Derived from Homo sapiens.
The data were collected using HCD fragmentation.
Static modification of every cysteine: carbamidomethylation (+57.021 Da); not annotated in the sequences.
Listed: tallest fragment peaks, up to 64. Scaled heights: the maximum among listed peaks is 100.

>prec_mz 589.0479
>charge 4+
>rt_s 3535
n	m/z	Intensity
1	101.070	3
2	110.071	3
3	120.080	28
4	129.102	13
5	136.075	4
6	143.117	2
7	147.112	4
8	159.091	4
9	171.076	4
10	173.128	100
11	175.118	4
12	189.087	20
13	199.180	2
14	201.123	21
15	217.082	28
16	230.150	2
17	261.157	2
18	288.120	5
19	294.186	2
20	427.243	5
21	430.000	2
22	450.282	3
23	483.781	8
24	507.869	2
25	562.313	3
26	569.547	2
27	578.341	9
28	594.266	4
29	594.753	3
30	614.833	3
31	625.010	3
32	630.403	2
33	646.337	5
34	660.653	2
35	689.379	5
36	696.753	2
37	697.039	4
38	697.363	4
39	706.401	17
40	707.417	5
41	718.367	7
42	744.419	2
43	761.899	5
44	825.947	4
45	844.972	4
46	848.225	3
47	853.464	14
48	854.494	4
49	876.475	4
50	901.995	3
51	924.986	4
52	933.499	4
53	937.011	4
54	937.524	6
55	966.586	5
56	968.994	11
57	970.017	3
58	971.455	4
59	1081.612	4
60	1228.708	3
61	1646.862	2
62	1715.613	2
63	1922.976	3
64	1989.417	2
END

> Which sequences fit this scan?
1. SLSEANTKFM(ox)FDLFQQFRK	very strong, 99%

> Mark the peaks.
101.070 (Imm-Q); 120.080 (Imm-F); 129.102 (y(1)-H2O); 147.112 (y(1)); 173.128 (a(2)); 189.087 (int(SE-CO)); 201.123 (b(2)); 217.082 (int(SE)); 230.150 (int(TK)); 288.120 (int(SEA)); 427.243 (y(6)^2+); 450.282 (y(3)); 483.781 (y(7)^2+); 578.341 (y(4)); 614.833 (y(9)^2+); 646.337 (y(15)^3+); 689.379 (y(5)-NH3); 706.401 (y(5)); 718.367 (y(17)^3+); 853.464 (y(6)); 968.994 (y(15)^2+)

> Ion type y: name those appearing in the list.
y1, y3, y4, y5, y6, y7, y9, y15 and y17.

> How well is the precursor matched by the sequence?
+2.2 ppm, based on a calculated m/z of 589.0466.

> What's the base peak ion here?
m/z 173.128 corresponds to a(2), i.e. the first 2 residues (SL), charge 1+, minus CO.